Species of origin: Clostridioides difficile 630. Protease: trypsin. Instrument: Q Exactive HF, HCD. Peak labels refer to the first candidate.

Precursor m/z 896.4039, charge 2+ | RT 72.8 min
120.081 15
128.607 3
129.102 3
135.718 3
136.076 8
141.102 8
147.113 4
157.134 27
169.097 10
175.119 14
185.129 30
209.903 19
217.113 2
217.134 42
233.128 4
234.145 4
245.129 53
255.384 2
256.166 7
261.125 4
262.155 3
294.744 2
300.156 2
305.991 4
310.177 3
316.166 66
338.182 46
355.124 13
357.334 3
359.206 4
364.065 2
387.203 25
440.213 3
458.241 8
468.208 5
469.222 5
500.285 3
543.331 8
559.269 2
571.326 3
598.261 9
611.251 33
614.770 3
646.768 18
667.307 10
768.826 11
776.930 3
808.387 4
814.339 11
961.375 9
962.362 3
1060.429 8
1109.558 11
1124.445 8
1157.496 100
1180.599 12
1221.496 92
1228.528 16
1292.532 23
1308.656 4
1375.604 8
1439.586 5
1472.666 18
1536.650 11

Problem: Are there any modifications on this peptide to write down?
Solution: Yes, the following: oxidation on M9.

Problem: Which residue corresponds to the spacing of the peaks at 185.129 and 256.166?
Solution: Spacing 71.037 -> alanine (A), residue mass 71.037.

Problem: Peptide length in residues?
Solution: 15 amino acid residues.

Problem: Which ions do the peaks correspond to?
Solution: 175.119 (y1) | 338.182 (y2) | 469.222 (y3) | 598.261 (y4) | 814.339 (y6) | 961.375 (y7) | 1124.445 (y8) | 1221.496 (y9) | 611.251 (y9²⁺) | 1292.532 (y10) | 646.768 (y10²⁺) | 1439.586 (y11) | 1536.650 (y12) | 768.826 (y12²⁺) | 185.129 (b2) | 256.166 (b3) | 500.285 (b5) | 571.326 (b6) | 1157.496 (y9-CH4SO) | 1228.528 (y10-CH4SO) | 614.770 (y10-CH4SO²⁺) | 1375.604 (y11-CH4SO) | 157.134 (a2) | 543.331 (a6) | 141.102 (int(AP-CO)) | 169.097 (int(AP)) | 217.134 (int(PF-CO)) | 233.128 (int(PY-CO)) | 245.129 (int(PF)) | 261.125 (int(PY)) | 316.166 (int(APF)) | 387.203 (int(APFA)) | 120.081 (imm F) | 136.076 (imm Y)

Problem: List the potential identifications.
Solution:
- AIAPFAPYM[Oxidation]SEEMYR 0.99

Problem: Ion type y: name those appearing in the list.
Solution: y1, y2, y3, y4, y6, y7, y8, y9, y10, y11 and y12.

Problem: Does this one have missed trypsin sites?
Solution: Missed sites: 0.

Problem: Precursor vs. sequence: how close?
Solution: The deviation from the calculated m/z of 896.4077 is -4.2 ppm.